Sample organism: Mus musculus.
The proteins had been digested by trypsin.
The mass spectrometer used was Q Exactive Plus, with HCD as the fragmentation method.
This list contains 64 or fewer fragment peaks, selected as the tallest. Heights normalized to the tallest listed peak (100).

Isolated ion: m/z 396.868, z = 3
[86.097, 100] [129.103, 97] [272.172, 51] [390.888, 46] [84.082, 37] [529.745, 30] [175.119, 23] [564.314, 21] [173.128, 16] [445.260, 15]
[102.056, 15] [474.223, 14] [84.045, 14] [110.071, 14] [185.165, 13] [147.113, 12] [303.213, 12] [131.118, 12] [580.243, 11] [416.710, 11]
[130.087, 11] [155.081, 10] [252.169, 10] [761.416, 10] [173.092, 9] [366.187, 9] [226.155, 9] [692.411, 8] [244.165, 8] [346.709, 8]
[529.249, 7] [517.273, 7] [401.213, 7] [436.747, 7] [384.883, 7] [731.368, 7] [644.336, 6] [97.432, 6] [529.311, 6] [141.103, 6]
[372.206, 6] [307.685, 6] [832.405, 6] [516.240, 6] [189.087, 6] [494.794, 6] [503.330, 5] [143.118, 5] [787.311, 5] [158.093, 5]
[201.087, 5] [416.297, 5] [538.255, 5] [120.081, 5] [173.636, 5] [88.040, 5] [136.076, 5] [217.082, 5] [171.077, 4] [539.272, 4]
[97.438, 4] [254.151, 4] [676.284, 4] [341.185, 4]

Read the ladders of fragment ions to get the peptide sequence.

The neutral mass calculated from the precursor m/z 396.868 and charge 3+ is 1187.582 Da.

Reading from the C-terminal end, the y series starts at water plus a proton (19.018):
y1 175.119: +156.101 = R
y2 272.172: +97.053 = P
y3 401.213: +129.041 = E
y4 529.311: +128.098 = K
y5 644.336: +115.025 = D
y6 731.368: +87.032 = S
y7 832.405: +101.037 = T
The last y ion falls 356.18 short of MH+, which corresponds to a stretch that the mass alone does not identify

These singly charged ions give only part of the sequence: {356.18}TSDKEPR.

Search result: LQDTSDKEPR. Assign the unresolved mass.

Gap 356.18 -> LQD (356.170)
Whole peptide: calculated 1187.578 Da, measured 1187.582.

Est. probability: 0.99
Peaks accounted for: 175.12 is y1, 272.17 is y2, 401.21 is y3, 529.31 is y4, 644.34 is y5, 731.37 is y6, 366.19 is y6++, 832.41 is y7, 416.71 is y7++, 474.22 is y8++, 538.26 is y9++, 158.09 is y1-NH3, 529.25 is y9-H2O++, 529.75 is y9-NH3++, 84.05 is immonium E-H2O, 84.08 is immonium K-NH3, 86.10 is immonium L/I, 88.04 is immonium D, 102.06 is immonium E